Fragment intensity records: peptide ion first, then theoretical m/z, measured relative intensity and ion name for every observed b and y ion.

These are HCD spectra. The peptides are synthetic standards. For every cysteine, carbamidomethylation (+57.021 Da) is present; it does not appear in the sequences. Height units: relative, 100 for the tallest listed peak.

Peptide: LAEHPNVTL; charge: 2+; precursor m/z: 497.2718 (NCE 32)
132.102 67 y1
185.128 17 b2
233.150 67 y2
314.171 2 b3
331.666 22 b6^2+
381.201 7 b7^2+
431.725 13 b8^2+
451.230 57 b4
543.314 11 y5
548.283 2 b5
662.326 74 b6
761.394 100 b7
809.415 4 y7
862.442 23 b8
880.452 10 y8

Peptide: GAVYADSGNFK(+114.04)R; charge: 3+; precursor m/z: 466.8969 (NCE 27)
129.066 19 b2
175.119 23 y1
228.134 32 b3
339.688 4 y4^2+
368.198 5 y5^2+
411.714 29 y6^2+
417.257 20 y2
469.228 32 y7^2+
504.746 53 y8^2+
564.325 35 y3
586.278 100 y9^2+
635.812 17 y10^2+
678.368 22 y4
735.390 52 y5
822.422 67 y6
937.449 83 y7
1008.486 61 y8
1171.549 7 y9

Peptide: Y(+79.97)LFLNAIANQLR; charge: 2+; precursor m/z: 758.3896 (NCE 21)
175.119 15 y1
288.203 13 y2
357.121 30 b2
416.262 12 y3
450.257 1 y8^2+
504.189 66 b3
506.799 2 y9^2+
530.305 32 y4
580.333 43 y10^2+
601.342 100 y5
617.273 30 b4
636.875 3 y11^2+
714.426 57 y6
731.316 21 b5
785.463 48 y7
802.354 42 b6
899.506 81 y8
915.438 35 b7
986.475 13 b8
1012.590 46 y9
1100.518 5 b9
1159.658 22 y10
1228.576 7 b10
1341.660 9 b11

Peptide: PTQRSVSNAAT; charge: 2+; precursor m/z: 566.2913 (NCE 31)
199.108 29 b2
327.166 18 b3
467.241 13 y9^2+
517.765 7 y10^2+
805.416 100 y8
933.475 80 y9
1034.522 37 y10

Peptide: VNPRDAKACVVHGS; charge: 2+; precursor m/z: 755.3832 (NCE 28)
214.119 3 b2
300.130 45 y3
399.199 10 y4
556.287 3 b10^2+
582.299 5 b5
605.822 4 b11^2+
648.828 11 y12^2+
653.337 3 b6
658.298 3 y6
674.351 100 b12^2+
702.862 28 b13^2+
705.849 3 y13^2+
729.335 3 y7
781.432 5 b7
852.469 2 b8
928.467 3 y9
1111.568 9 b10
1210.636 29 b11

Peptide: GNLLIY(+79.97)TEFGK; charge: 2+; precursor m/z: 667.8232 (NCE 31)
147.113 3 y1
172.072 69 b2
204.134 8 y2
285.156 73 b3
351.203 17 y3
398.240 16 b4
469.207 9 y7^2+
480.245 6 y4
511.324 2 b5
525.749 12 y8^2+
581.293 17 y5
582.291 4 y9^2+
824.323 65 y6
937.407 100 y7
1050.491 52 y8
1163.575 5 y9